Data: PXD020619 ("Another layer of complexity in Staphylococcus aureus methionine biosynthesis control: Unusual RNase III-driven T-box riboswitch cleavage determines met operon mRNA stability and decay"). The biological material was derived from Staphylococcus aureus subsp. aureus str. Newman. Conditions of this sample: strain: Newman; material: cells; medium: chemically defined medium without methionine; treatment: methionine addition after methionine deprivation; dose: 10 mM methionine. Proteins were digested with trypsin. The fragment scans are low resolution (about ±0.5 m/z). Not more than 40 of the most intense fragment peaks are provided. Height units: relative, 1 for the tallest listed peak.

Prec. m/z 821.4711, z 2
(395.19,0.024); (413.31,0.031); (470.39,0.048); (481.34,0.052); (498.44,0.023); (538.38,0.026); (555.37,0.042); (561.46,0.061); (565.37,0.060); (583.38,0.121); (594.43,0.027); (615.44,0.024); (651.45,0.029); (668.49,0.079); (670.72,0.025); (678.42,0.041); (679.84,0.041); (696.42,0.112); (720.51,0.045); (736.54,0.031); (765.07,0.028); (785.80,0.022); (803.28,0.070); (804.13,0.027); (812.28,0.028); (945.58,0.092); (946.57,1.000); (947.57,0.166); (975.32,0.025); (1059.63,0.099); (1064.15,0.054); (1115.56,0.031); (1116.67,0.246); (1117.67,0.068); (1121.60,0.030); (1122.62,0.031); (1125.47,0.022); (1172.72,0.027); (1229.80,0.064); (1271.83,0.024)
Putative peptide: LGIELGIPEHLVWR(+10)
Probability: 99%
Mods: a heavy SILAC label on R14 | Molecular formula: C71[13C]6H122N16[15N]4O19 | Calculated monoisotopic mass: 1640.9278 Da | Error: -0.1 ppm | Backbone bonds with an ion: 8 of 13 | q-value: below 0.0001 | Neutral mass: 1640.928 Da | Order not fixed by the main ion series: I3-E4, G6-I7, P8-E9, H10-L11, W13-R14
Assigned peaks:
| m/z | ion |
|---|---|
| 946.57 | y7+ |
| 1116.67 | y9+ |
| 947.57 | y7+ M+1 |
| 583.38 | y4+ or b6+ |
| 696.42 | b7+ |
| 1059.63 | y8+ or b10+ |
| 668.49 | a7+ |
| 1117.67 | y9+ M+1 |
| 1229.80 | y10+ |
| 470.39 | y3+ |
| 720.51 | y5+ |
| 555.37 | a6+ |
| 678.42 | b7-H2O+ |
| 413.31 | b4+ |
| 736.54 | y12++ |
| 765.07 | y13++ |
| 1172.72 | b11+ |
| 1271.83 | b12+ |
| 395.19 | b4-H2O+ |
| 615.44 | y10++ |
| 498.44 | a5+ |